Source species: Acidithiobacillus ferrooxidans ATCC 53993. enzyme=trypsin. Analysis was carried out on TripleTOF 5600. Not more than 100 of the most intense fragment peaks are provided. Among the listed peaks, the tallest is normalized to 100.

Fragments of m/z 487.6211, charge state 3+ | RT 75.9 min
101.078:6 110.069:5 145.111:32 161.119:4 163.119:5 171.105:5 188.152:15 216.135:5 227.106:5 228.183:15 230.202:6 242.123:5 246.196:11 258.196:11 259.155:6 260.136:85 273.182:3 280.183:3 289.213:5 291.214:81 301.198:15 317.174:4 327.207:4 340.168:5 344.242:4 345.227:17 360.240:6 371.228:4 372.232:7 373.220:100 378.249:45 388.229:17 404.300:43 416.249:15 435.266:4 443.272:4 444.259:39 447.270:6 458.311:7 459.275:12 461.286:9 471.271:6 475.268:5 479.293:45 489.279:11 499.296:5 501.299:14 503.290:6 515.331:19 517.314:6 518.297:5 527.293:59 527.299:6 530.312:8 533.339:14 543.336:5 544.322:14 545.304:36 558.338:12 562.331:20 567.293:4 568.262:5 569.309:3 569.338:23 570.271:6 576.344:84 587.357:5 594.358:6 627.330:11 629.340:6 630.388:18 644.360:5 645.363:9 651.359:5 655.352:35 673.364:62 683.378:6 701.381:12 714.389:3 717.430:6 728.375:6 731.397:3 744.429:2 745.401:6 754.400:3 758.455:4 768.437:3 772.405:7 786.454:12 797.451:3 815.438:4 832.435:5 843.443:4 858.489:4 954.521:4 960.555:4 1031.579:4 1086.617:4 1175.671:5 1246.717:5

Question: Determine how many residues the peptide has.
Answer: 11 amino acid residues.

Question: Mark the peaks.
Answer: 145.111 -> whole tag, 230.202 -> a1, 258.196 -> b1, 291.214 -> y1, 345.227 -> a2, 360.240 -> y2-18, 373.220 -> b2, 378.249 -> y2, 444.259 -> b3, 461.286 -> y3-18, 479.293 -> y3, 517.314 -> a4, 527.293 -> b4-18, 545.304 -> b4, 558.338 -> y4-18, 576.344 -> y4, 655.352 -> b5-18, 673.364 -> b5, 758.455 -> a6, 768.437 -> b6-18, 786.454 -> b6

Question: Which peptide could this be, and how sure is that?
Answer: [+144.1021]-IDATQIVPTSK[+144.1021], 99%

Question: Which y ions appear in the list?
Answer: y1, y2, y3 and y4.

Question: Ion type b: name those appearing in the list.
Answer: b1, b2, b3, b4, b5 and b6.